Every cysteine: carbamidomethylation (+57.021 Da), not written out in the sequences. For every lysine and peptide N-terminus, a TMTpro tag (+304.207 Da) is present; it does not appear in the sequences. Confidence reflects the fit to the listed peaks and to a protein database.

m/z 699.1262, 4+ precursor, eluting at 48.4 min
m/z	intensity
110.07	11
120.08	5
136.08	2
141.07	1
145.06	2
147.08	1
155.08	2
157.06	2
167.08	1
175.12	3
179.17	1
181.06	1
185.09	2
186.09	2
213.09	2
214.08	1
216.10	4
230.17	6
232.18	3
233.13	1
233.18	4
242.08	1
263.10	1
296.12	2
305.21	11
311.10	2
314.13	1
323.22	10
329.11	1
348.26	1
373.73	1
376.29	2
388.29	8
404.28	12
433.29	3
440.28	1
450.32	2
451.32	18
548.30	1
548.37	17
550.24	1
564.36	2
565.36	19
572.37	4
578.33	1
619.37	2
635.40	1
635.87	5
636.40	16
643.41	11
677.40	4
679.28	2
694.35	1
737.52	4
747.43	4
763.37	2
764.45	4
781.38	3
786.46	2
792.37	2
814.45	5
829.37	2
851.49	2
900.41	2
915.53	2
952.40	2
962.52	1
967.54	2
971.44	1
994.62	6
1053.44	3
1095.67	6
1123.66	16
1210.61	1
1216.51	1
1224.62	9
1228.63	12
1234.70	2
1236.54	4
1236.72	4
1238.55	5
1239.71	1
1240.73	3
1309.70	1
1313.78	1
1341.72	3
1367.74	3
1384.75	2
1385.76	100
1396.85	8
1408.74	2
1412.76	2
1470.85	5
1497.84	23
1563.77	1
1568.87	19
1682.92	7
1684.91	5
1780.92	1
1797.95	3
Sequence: KQEEFDIAN[Deamidated]NGSSQANK (tentative, 60%); else KQEEFDIANN[Deamidated]GSSQANK (doubtful, 35%)
Neutral mass: 2792.476 Da
Peak annotations (top candidate):
120.08: immonium F
145.06: GS internal
186.09: AN internal
216.10: SQ internal
263.10: FD internal
305.21: tag ion
433.29: b2^2
451.32: y1
565.36: y2
619.37: y3-17
635.87: b5^2
636.40: y3
737.52: b1
747.43: y4-17
764.45: y4
851.49: y5
994.62: b3
1095.67: a4
1123.66: b4
1224.62: y9
1367.74: b6-18
1385.76: b6
1408.74: y11
1684.91: b9

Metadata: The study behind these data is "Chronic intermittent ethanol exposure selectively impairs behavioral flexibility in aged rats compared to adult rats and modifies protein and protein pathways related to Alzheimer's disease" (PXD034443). The sample was obtained from Rattus norvegicus. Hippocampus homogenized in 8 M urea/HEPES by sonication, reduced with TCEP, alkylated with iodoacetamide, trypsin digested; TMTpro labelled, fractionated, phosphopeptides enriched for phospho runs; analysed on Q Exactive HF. Digested with trypsin. For these measurements the instrument was Q Exactive HF.